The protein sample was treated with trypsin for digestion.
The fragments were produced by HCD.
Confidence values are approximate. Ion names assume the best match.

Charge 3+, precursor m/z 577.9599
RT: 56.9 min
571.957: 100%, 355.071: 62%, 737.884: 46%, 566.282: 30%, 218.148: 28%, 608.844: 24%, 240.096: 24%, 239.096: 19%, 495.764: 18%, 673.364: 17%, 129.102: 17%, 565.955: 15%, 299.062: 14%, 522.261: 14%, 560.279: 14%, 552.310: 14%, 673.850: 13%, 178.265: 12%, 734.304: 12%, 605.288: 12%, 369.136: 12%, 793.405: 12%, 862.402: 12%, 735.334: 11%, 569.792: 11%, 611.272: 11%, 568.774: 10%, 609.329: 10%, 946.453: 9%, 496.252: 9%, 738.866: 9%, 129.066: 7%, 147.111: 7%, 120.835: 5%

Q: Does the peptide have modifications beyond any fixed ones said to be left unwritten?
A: No, none to report.

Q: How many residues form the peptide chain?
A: The peptide has 14 residues.

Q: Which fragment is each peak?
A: 147.111 [y1], 218.148 [y2], 605.288 [y5], 862.402 [y7], 495.764 [y8 2+], 552.310 [y9 2+], 608.844 [y10 2+], 673.364 [y11 2+], 737.884 [y12 2+], 129.102 [y1-H2O], 793.405 [y13-NH3 2+], 240.096 [b2-H2O], 369.136 [b3-H2O], 611.272 [b5-H2O], 571.957 [precursor-H2O 3+]

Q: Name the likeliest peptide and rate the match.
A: EQEELIKKEEEEAK, probability 99%

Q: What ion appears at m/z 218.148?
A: m/z 218.148 is due to y2, that is, the last 2 residues (AK), charge 1+.

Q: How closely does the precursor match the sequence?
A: The calculated m/z is 577.9598, so the error is +0.3 ppm.

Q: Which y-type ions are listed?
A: y1, y2, y5, y7, y8, y9, y10, y11 and y12.